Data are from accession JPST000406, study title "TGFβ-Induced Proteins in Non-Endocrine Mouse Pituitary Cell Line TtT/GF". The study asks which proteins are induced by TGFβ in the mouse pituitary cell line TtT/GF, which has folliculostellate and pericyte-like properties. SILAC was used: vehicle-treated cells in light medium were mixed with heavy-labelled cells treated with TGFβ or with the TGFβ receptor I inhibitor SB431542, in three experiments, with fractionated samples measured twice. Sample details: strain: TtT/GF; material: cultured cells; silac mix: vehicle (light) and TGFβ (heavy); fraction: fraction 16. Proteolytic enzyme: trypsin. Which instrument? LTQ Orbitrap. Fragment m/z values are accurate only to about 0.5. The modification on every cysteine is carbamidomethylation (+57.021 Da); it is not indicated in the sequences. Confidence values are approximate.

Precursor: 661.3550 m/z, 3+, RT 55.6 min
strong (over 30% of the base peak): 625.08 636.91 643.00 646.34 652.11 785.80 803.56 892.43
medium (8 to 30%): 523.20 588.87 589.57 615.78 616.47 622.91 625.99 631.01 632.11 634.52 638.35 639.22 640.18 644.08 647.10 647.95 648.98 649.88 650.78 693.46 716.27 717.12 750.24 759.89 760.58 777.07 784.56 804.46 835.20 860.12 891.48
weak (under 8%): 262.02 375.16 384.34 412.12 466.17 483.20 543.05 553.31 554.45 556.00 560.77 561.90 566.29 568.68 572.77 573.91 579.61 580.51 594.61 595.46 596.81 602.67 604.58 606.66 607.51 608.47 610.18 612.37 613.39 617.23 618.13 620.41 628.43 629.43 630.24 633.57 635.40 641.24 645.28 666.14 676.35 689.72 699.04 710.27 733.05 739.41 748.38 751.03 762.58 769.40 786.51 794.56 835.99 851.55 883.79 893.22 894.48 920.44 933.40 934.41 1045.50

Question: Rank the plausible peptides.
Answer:
1. VVNVANLGAVPSSQDNVHR[+6.0201] (confident, 99%)

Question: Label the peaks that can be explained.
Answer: 646.34 (y5) | 1045.50 (y9) | 523.20 (y9(2+)) | 636.91 (y12(2+)) | 785.80 (y15(2+)) | 892.43 (y17(2+)) | 412.12 (b4) | 483.20 (b5) | 777.07 (y15-18(2+)) | 693.46 (y13(2+) or b7-17) | 750.24 (y14(2+) or b8-17)

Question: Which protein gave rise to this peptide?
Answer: AP-3 complex subunit beta-1 (Ap3b1, Q9Z1T1), residues 1037 to 1055.

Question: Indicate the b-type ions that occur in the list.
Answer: b4 and b5.

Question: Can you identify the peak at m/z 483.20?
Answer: m/z 483.20 corresponds to b5, i.e. the first 5 residues (VVNVA), charge 1+.